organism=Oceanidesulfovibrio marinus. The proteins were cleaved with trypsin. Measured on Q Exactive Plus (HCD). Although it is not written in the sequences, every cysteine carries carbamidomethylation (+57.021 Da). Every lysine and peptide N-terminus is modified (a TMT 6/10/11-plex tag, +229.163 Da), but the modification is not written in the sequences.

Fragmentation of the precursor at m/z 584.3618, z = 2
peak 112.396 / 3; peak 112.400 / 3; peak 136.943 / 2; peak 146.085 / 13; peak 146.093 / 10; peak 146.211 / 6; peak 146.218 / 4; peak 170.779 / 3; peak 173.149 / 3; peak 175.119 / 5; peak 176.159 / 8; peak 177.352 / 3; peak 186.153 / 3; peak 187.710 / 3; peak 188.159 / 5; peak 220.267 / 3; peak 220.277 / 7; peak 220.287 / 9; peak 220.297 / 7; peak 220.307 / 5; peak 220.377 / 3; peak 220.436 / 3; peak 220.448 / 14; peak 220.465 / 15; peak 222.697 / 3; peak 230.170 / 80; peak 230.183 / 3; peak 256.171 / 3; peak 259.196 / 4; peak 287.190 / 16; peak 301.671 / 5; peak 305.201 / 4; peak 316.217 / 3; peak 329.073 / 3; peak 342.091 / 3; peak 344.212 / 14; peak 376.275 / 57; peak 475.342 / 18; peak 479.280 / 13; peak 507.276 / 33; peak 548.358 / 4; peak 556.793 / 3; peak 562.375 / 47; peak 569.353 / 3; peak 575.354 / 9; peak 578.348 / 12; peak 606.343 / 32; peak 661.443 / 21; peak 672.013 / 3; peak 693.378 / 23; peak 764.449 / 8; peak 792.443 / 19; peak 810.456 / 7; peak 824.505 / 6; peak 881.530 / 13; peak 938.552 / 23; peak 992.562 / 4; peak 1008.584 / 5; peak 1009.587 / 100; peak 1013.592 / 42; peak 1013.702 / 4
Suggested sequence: GGYVSVK 0.99
PTMs: only the fixed ones | Chemical formula: C48[13C]8H92N10[15N]2O14 | Precursor mass error: +2.2 ppm | Matched intensity: 54% | Protein match: Carbamoyl phosphate synthase large chain (carB, A0ABX6NID7) | Residues: 903-909 | Species: Oceanidesulfovibrio marinus | Precursor neutral mass: 1166.709 Da | Residues whose order the peaks leave open: none
Assignments: 230.170 (intact tag), 259.196 (a1), 287.190 (b1), 316.217 (a2), 344.212 (b2), 376.275 (y1), 475.342 (y2), 479.280 (a3), 507.276 (b3), 562.375 (y3), 575.354 (p-H2O++), 578.348 (a4), 606.343 (b4), 661.443 (y4), 693.378 (b5), 764.449 (a6), 792.443 (b6), 824.505 (y5), 881.530 (y6)